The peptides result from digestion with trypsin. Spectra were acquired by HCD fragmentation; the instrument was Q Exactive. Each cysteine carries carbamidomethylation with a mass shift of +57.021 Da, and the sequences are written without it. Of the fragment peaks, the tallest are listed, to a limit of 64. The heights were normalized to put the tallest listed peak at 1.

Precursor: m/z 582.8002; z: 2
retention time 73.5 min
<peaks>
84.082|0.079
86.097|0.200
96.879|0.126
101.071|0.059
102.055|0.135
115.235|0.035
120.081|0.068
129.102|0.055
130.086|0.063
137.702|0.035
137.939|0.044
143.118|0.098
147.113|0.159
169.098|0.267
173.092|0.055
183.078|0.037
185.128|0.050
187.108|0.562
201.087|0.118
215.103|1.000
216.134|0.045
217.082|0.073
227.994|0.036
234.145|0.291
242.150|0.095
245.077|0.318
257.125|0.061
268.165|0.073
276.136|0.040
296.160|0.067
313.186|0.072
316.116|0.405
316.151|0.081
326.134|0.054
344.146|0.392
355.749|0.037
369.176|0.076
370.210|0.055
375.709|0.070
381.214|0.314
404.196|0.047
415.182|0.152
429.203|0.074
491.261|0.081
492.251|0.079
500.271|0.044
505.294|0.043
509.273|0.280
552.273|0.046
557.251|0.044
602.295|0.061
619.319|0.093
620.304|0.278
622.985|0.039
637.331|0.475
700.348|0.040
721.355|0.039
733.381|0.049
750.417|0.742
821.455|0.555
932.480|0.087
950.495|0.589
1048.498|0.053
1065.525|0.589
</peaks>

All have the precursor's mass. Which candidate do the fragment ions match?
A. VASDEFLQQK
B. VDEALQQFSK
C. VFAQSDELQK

(B)
Per candidate, the matched b and y ions number 2 for A, 13 for B and 2 for C.

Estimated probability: 0.99
Marked peaks:
84.082: K-NH3 immonium
86.097: L/I immonium
101.071: Q immonium
102.055: E immonium
120.081: F immonium
129.102: y1-H2O
130.086: y1-NH3
147.113: y1
173.092: EA-CO internal
183.078: EA-H2O internal
185.128: AL internal
187.108: a2
201.087: EA internal
215.103: b2
216.134: y2-H2O
217.082: DE-CO internal
234.145: y2
242.150: LQ internal
245.077: DE internal
257.125: QQ internal
276.136: QF internal
313.186: ALQ internal
316.116: DEA internal
316.151: a3
326.134: b3-H2O
344.146: b3
370.210: LQQ internal
375.709: y6^2
381.214: y3
404.196: QQF internal
415.182: b4
491.261: y4-H2O
492.251: y4-NH3
509.273: y4
619.319: y5-H2O
620.304: y5-NH3
637.331: y5
750.417: y6
821.455: y7
932.480: y8-H2O
950.495: y8
1048.498: y9-NH3
1065.525: y9